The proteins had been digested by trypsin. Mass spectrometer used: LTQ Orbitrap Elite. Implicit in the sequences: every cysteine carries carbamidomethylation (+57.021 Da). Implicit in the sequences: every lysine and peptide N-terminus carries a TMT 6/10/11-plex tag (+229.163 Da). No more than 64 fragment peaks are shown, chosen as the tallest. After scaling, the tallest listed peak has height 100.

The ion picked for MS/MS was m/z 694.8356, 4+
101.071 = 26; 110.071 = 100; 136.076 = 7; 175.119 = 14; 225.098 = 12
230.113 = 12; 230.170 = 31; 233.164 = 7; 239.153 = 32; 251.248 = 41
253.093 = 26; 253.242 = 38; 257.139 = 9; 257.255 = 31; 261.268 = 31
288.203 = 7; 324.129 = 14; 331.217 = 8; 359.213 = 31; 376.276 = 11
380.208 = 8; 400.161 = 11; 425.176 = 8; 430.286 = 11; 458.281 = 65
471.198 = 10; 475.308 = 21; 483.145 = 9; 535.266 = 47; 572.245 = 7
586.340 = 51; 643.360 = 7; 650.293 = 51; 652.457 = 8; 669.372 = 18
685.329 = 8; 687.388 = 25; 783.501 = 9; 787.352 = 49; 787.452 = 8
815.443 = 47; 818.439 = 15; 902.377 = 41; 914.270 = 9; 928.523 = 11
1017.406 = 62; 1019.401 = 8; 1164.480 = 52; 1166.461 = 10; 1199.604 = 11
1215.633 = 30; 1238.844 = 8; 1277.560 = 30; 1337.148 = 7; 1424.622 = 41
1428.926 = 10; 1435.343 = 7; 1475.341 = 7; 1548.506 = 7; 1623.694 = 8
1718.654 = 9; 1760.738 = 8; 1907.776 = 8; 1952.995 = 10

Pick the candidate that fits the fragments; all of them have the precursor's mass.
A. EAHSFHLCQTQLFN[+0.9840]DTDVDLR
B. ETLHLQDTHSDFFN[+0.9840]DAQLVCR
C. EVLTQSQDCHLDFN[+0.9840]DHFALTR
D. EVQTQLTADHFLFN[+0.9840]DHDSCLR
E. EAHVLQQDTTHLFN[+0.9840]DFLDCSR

Answer: D
Matching b and y ions: 3 for A, 2 for B, 3 for C, 17 for D and 4 for E.

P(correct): 0.99
Fragment assignments: imm H = 110.071, b2 = 458.281, y8 = 1017.406, y9 = 1164.480, b3 = 586.340, y5 = 650.293, y6 = 787.352, y4 = 535.266, b5 = 815.443, y11 = 1424.622, y7 = 902.377, whole tag = 230.170, b1 = 359.213, b9 = 1215.633, y10 = 1277.560, imm Q = 101.071, DH internal = 253.093, b4 = 687.388, b4-H2O = 669.372, ADH internal = 324.129, y1 = 175.119, DH-CO internal = 225.098, QT internal = 230.113, DHF internal = 400.161, a2 = 430.286, b6 = 928.523, ADHF internal = 471.198, N[+0.9840]DHD internal = 483.145, a1 = 331.217, TADH internal = 425.176, a5 = 787.452, y2 = 288.203